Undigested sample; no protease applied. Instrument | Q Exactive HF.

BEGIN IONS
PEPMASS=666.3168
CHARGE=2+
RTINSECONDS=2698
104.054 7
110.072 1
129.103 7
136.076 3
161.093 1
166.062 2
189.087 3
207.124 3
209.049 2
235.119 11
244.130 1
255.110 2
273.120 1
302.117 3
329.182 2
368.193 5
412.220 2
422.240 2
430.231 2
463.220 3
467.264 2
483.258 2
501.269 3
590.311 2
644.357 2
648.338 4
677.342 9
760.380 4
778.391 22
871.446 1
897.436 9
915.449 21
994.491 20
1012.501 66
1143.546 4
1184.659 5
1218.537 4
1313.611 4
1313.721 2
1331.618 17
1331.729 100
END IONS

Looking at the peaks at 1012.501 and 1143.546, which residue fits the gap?
Spacing 131.045 -> methionine (M), residue mass 131.040.

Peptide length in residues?
Number of residues: 12.

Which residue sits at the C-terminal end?
Leucine or isoleucine (L/I)

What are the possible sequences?
STMPHTSGMNRL - almost certain

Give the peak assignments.
104.05 [immonium M] | 110.07 [immonium H] | 161.09 [a2] | 189.09 [b2] | 207.12 [internal PH-CO] | 235.12 [internal PH] | 302.12 [b3-H2O] | 590.31 [y5] | 677.34 [y6] | 760.38 [y7-H2O] | 778.39 [y7] | 897.44 [y8-H2O] | 915.45 [y8] | 994.49 [y9-H2O] | 1012.50 [y9] | 1143.55 [y10] | 1331.62 [parent]

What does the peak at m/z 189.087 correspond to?
Ion: b2. m/z: 189.087. Corresponds to the first 2 residues (ST), charge 1+.

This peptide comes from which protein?
Forkhead box protein O1 (FOXO1, Q12778), residues 544 to 555.

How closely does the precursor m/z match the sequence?
+5.1 ppm, based on a calculated m/z of 666.3134.

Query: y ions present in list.
y5, y6, y7, y8, y9 and y10.